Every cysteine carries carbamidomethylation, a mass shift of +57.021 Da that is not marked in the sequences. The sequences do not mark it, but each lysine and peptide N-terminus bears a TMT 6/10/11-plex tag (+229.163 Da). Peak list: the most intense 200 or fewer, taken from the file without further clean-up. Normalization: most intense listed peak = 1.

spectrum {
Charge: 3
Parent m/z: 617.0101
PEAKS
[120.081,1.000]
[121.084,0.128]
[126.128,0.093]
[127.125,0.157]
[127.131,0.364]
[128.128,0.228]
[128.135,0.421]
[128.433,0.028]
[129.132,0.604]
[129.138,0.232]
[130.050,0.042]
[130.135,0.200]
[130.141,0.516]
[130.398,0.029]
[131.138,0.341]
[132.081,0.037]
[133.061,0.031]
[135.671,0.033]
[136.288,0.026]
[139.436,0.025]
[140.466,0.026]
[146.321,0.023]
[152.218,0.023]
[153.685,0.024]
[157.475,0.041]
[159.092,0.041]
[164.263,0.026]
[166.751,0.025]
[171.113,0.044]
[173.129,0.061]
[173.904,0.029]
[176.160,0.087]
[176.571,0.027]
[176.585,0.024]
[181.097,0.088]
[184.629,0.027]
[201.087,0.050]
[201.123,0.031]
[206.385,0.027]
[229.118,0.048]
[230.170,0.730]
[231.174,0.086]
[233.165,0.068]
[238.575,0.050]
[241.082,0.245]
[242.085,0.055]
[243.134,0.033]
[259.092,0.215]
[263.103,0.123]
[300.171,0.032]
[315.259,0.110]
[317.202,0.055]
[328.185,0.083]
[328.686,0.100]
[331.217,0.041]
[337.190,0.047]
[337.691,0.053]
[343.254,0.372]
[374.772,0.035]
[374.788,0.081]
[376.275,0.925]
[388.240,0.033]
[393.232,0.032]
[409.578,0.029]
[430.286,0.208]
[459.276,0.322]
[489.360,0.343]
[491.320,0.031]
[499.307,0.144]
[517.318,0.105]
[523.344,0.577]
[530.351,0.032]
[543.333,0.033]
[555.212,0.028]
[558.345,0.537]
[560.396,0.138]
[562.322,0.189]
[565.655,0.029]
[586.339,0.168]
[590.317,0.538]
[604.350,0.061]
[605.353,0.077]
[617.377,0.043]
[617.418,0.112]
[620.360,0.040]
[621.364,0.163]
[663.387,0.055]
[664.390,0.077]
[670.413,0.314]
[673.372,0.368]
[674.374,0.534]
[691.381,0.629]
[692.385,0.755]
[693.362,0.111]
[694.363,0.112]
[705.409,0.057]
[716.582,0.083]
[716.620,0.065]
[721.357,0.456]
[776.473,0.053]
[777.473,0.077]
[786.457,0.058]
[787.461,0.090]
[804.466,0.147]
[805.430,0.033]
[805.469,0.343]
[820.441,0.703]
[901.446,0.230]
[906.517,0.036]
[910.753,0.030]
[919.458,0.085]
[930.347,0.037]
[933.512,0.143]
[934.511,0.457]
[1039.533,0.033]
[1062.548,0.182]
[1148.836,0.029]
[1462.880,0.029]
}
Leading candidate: ISCMPTFLFFK
Reliability: 99%
Close rivals: nothing close
Modifications: only the fixed ones
Formula: C83[13C]8H139N15[15N]2O19S2
Theoretical neutral mass: 1848.0084 Da
Backbone bonds with an ion: 8 of 10
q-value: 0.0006
Measured neutral mass: 1848.008 Da
Fragment annotation:
  376.275 y1
  523.344 y2
  670.413 y3
  343.254 b1
  430.286 b2
  590.317 b3
  721.357 b4
  919.458 b6
  901.446 b6-H2O
  315.259 a1
  562.322 a3
  693.362 a4
  120.081 Imm-F
  230.170 cleaved tag
  126.128 tag reporter
  127.125 tag reporter
  127.131 tag reporter
  128.128 tag reporter
  128.135 tag reporter
  129.132 tag reporter
  129.138 tag reporter
  130.135 tag reporter
  130.141 tag reporter
  131.138 tag reporter
  121.084 Imm-F 13C
  231.174 cleaved tag 13C

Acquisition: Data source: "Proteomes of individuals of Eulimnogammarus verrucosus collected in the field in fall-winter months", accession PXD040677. Conditions of this sample: organism: Eulimnogammarus verrucosus; material: whole body; setting: lake littoral, field collected. Peptides were produced with trypsin as the protease. Source instrument: Q Exactive HF. Charge deconvolution was applied to those fragments whose charge was readable.